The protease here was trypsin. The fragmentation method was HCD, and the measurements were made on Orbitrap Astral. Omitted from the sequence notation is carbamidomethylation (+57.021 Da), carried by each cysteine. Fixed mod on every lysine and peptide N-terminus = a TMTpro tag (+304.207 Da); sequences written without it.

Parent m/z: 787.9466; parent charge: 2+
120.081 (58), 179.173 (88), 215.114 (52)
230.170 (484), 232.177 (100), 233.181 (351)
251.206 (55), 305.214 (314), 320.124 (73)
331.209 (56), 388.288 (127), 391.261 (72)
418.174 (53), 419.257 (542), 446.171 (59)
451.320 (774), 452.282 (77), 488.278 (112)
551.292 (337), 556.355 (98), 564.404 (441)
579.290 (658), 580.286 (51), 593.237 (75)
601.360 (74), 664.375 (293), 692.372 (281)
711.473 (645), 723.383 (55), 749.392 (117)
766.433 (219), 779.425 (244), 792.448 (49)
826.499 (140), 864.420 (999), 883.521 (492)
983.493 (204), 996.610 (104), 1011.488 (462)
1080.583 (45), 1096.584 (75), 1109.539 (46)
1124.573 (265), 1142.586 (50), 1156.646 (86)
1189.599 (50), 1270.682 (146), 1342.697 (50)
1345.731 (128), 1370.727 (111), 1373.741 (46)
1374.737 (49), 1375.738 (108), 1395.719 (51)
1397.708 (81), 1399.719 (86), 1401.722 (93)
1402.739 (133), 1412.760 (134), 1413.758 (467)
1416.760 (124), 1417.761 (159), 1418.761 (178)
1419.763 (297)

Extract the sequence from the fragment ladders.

The 2+ precursor ion, m/z 787.9466, has neutral mass 1573.879 Da.

y fragments, read from the C-terminus, starting with one water and one proton (19.018):
y1 451.320: +432.302 = K(+304.21)
y2 564.404: +113.084 = L/I
y3 711.473: +147.069 = F
y4 826.499: +115.026 = D
y5 883.521: +57.022 = G
y6 996.610: +113.089 = L/I
y7 1156.646: +160.036 = C(+57.02)
Last y ion to whole peptide (MH+): 418.24 = N with the terminal +304.21

b series | from N-terminus | start H+ (1.007):
b1 419.257: +418.250 = N with the terminal +304.21
b2 579.290: +160.033 = C(+57.02)
b3 692.372: +113.082 = L/I
b4 749.392: +57.020 = G
b5 864.420: +115.028 = D
b6 1011.488: +147.068 = F
b7 1124.573: +113.085 = L/I
Step from the last b ion to MH+ less water: 432.30 = K(+304.21)

The matched sequence, NCIGDFLK, has a theoretical mass of 1573.878 Da. The steps do not tell L from I, so the letters chosen there are not shown by the ladders.

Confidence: 0.99
Fragment annotation:
  864.420 b5
  451.320 y1
  579.290 b2
  711.473 y3
  419.257 b1
  883.521 y5
  1011.488 b6
  564.404 y2
  551.292 a2
  305.214 tag ion
  664.375 a3
  692.372 b3
  1124.573 b7
  983.493 a6
  826.499 y4
  749.392 b4
  996.610 y6
  1156.646 y7
  1096.584 a7
  320.124 int(GDF)
  391.261 a1
  446.171 int(CIGD)
  120.081 Imm-F